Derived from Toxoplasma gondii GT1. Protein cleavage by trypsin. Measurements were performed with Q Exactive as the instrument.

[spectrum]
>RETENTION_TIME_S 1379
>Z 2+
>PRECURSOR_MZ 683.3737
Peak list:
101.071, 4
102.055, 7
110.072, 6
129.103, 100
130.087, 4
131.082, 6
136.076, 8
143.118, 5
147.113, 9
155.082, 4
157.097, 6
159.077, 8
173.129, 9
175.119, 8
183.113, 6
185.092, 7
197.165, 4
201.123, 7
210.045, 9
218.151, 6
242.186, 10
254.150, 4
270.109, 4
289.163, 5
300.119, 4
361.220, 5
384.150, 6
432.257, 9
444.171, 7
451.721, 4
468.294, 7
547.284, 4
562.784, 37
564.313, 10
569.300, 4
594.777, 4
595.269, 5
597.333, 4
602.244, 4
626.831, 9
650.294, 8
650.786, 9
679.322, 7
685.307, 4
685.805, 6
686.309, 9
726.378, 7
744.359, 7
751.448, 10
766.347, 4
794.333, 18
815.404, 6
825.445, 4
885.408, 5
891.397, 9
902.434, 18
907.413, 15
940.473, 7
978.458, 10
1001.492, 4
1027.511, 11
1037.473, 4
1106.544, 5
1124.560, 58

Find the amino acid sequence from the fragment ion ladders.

A neutral mass of 1364.733 Da follows from the precursor at m/z 683.3737 with charge 2+.

y series, reading in from the C-terminus, initial value water plus a proton (19.018):
y1 147.113: +128.095 = K
y2 218.151: +71.038 = A
y4 468.294: +250.143 = possibly H + L/I (order not shown)
y5 597.333: +129.039 = E
y6 726.378: +129.045 = E
y7 825.445: +99.067 = V
y8 940.473: +115.028 = D
y9 1027.511: +87.038 = S
y10 1124.560: +97.049 = P
From the last y ion up to MH+: 241.18 = possibly K + L/I (order not shown)

Putting the steps together: (241.18 Da)PSDVEE(250.143 Da)AK. This is not a full sequence.

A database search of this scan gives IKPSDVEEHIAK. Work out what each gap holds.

The gap of 241.18 is IK, calculated 241.179.
The gap of 250.143 is HI, calculated 250.143.
Total: 1364.730 Da calculated, 1364.733 Da from the precursor.

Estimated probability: 0.99
Fragment ions:
147.113 → y1 +K
218.151 → y2 +A
468.294 → y4 +HI
597.333 → y5 +E
726.378 → y6 +E
825.445 → y7 +V
940.473 → y8 +D
1027.511 → y9 +S
1124.560 → y10 +P
562.784 → y10^2+
626.831 → y11^2+ +K
242.186 → b2 +IK
129.103 → y1-18
130.087 → y1-17
201.123 → y2-17
1106.544 → y10-18
300.119 → int. PSD
102.055 → imm. E
110.072 → imm. H